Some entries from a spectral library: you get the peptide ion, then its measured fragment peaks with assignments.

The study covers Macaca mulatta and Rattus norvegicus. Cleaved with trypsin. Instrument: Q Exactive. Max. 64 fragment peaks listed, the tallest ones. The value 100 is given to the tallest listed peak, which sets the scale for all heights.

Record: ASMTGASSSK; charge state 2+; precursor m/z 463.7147
70.066[24]
74.061[71] [immonium T]
83.061[10]
84.045[27]
84.081[92] [immonium K-NH3]
101.071[10]
102.055[17]
104.053[91] [immonium M]
110.071[8]
112.087[9]
113.071[8]
119.082[59]
129.066[7]
129.102[100] [y1-H2O]
130.086[40] [y1-NH3]
131.081[25] [a2]
136.075[14]
143.081[7]
145.097[9]
147.076[9]
147.113[64] [y1]
159.076[27] [b2]
175.071[8]
175.119[17]
191.084[13]
195.076[21]
203.102[12]
205.099[8]
212.102[9] [internal TGA-H2O]
230.113[38] [internal TGA]
233.094[8]
234.144[9] [y2]
240.133[17]
244.165[40]
252.072[72]
258.145[21]
272.105[12] [b3-H2O]
276.154[13]
277.167[8]
321.177[11] [y3]
345.225[11]
359.027[16]
360.029[27]
361.026[13]
403.707[11]
404.200[20]
408.207[12] [y4]
419.191[11] [y9-H2O++]
421.207[14]
430.085[11]
436.710[19]
439.217[24]
454.230[10]
454.728[10]
474.264[10]
532.239[7]
536.266[51] [y6]
567.312[14]
603.309[16]
637.313[77] [y7]
678.347[15]
696.354[52]
768.352[22] [y8]
807.381[7]
Posterior probability: 99%

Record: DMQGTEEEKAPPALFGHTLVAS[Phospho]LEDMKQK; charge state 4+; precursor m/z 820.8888
229.062[10] [b2-H2O]
240.132[22]
247.073[48] [b2]
257.159[17] [y2-H2O]
258.142[27] [y2-NH3]
259.090[11] [internal EE]
264.099[22]
275.169[22] [y2]
312.047[20]
330.057[15]
375.129[16] [b3]
381.137[10]
394.002[16]
403.262[20] [y3]
410.022[13]
411.216[16]
428.034[17]
467.757[12]
517.289[13]
528.191[10]
534.303[44] [y4]
649.331[28] [y5]
688.695[20]
705.041[17]
721.363[13] [y19+++]
727.321[14]
731.366[11]
745.331[40]
769.897[11] [y14-H3PO4++]
778.372[24] [y6]
783.367[12]
838.352[12]
843.430[13] [y15-H3PO4++]
856.358[29]
857.374[14]
873.386[15]
891.462[13] [y7]
892.444[11]
900.472[13]
925.460[10]
931.138[21]
935.498[12] [y17-H3PO4++]
936.806[32]
943.453[15]
960.481[16] [y8-H3PO4]
967.812[11]
969.473[11] [y26+++]
973.495[13]
973.822[28]
979.820[14]
984.020[35] [y18-H3PO4++]
1006.483[11]
1023.546[11]
1024.028[21]
1031.513[69] [y9-H3PO4]
1032.535[100] [y19-H3PO4++]
1068.063[22] [y20-H3PO4++]
1081.531[19] [y19++]
1101.444[18] [b10-H2O]
1119.455[55] [b10]
1129.503[11] [y9]
1130.576[45] [y10-H3PO4]
1243.665[32] [y11-H3PO4]
1344.707[30] [y12-H3PO4]
Posterior probability: 99%

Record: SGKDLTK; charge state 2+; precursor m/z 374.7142
57.070[6]
60.045[14] [a1]
60.056[2]
66.634[2]
70.066[11]
71.086[9]
72.081[4]
74.061[6] [immonium T]
84.045[6]
84.081[61] [immonium K-NH3]
85.101[5]
86.097[59] [immonium L/I]
86.102[2]
87.056[2]
88.040[2] [immonium D]
101.108[5] [immonium K]
102.055[2]
112.087[6]
117.066[7] [a2]
129.102[100] [y1-H2O]
130.086[26] [y1-NH3]
130.096[2]
145.060[4] [b2]
147.112[33] [y1]
155.118[2]
173.128[2]
175.119[15]
186.123[4]
201.122[2]
230.149[2] [y2-H2O]
244.165[6]
246.154[2]
248.160[7] [y2]
255.144[2] [b3-H2O]
258.143[2]
272.681[2]
273.154[2] [b3]
276.156[2]
286.009[2]
294.174[2] [y5-NH3++]
304.162[8]
309.159[2]
317.669[3]
331.197[5] [y6++]
356.071[2]
357.070[2]
358.065[2]
361.244[2] [y3]
365.707[5] [parent-H2O++]
370.171[2] [b4-H2O]
377.201[2]
388.184[11] [b4]
419.189[2]
473.269[2] [a5]
476.273[10] [y4]
488.235[8]
501.264[5] [b5]
506.246[12]
507.243[2]
584.301[2] [b6-H2O]
602.315[2] [b6]
604.366[4] [y5]
634.332[12]
661.384[2] [y6]
Posterior probability: 99%